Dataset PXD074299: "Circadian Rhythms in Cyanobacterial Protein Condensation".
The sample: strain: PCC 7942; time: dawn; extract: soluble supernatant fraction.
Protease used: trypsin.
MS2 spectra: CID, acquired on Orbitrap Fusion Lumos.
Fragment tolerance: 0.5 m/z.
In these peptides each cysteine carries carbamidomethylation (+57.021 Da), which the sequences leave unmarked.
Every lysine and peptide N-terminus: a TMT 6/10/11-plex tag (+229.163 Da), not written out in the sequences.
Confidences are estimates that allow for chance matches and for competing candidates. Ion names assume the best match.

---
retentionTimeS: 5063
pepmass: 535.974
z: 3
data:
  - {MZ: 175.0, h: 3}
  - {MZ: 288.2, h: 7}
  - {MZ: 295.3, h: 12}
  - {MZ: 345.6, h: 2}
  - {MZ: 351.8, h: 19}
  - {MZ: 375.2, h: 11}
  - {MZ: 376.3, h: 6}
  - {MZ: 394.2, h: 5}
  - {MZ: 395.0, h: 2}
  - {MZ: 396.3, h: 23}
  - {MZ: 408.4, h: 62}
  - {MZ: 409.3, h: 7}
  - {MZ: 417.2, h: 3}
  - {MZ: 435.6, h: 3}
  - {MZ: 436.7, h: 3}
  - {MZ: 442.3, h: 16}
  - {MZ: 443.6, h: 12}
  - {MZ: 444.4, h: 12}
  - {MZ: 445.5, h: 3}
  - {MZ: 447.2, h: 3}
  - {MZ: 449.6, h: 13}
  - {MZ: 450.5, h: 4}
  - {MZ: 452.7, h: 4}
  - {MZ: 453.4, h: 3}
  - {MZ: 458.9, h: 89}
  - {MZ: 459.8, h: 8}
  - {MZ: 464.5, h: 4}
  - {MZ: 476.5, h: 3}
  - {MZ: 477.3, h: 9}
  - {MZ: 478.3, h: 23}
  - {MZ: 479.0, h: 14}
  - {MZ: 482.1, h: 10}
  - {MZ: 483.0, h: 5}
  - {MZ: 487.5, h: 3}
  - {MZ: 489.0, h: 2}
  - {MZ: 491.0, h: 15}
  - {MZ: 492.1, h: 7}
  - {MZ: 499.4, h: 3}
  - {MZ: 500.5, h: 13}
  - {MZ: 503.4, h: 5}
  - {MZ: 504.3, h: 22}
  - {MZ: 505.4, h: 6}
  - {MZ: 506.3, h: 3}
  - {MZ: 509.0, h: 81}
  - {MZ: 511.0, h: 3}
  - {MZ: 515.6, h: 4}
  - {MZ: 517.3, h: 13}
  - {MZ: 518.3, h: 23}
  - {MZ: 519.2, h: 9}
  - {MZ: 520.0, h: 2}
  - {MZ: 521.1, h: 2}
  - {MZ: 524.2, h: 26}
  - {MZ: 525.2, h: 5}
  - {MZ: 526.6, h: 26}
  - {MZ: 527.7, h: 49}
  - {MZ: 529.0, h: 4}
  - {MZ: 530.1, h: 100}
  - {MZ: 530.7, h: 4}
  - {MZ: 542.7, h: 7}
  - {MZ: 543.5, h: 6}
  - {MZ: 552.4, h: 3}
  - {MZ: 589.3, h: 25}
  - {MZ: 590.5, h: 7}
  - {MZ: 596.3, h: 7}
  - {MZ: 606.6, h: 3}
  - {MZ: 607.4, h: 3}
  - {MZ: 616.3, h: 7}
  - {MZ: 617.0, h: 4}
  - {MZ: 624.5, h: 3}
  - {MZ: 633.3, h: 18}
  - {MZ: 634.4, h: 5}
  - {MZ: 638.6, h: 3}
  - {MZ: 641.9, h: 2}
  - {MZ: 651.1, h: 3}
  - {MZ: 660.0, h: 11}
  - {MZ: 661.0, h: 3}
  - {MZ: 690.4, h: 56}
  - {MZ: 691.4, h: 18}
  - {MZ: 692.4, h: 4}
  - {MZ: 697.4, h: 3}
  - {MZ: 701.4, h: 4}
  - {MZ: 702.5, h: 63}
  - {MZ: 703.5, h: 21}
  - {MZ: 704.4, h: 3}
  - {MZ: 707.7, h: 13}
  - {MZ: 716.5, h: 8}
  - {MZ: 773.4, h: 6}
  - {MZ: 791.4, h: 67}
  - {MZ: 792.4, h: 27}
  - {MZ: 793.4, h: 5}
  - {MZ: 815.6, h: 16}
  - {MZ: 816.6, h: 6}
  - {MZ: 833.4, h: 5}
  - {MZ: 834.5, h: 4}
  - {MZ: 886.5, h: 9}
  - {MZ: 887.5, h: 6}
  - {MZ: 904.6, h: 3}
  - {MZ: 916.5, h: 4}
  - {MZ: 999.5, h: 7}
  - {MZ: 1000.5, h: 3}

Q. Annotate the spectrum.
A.
| m/z | ion |
|---|---|
| 288.2 | y2 |
| 375.2 | y3 |
| 504.3 | y4 |
| 633.3 | y5 |
| 690.4 | y6 |
| 345.6 | y6²⁺ |
| 791.4 | y7 |
| 396.3 | y7²⁺ |
| 904.6 | y8 |
| 509.0 | y9²⁺ |
| 442.3 | b2 |
| 589.3 | b3 |
| 295.3 | b3²⁺ |
| 702.5 | b4 |
| 351.8 | b4²⁺ |
| 815.6 | b5 |
| 408.4 | b5²⁺ |
| 916.5 | b6 |
| 458.9 | b6²⁺ |
| 660.0 | b10²⁺ |
| 886.5 | y8-H2O |
| 500.5 | y9-H2O²⁺ |
| 478.3 | b7-H2O²⁺ |
| 530.1 | precursor-H2O³⁺ |
| 505.4 | y4 iso1 |
| 590.5 | b3 iso1 |
| 634.4 | y5 iso1 |
| 691.4 | y6 iso1 |
| 703.5 | b4 iso1 |
| 792.4 | y7 iso1 |
| 816.6 | b5 iso1 |
| 887.5 | y8-H2O iso1 |

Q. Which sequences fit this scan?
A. LVM[Oxidation]LLTGEESIR
Estimated confidence: 99%

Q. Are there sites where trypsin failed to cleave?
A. None present.

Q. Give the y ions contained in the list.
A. y2, y3, y4, y5, y6, y7, y8 and y9.

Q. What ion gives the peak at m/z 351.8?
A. The peak at m/z 351.8 is b4²⁺: the first 4 residues (LVML), charge 2+.

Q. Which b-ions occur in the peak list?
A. b2, b3, b4, b5, b6 and b10.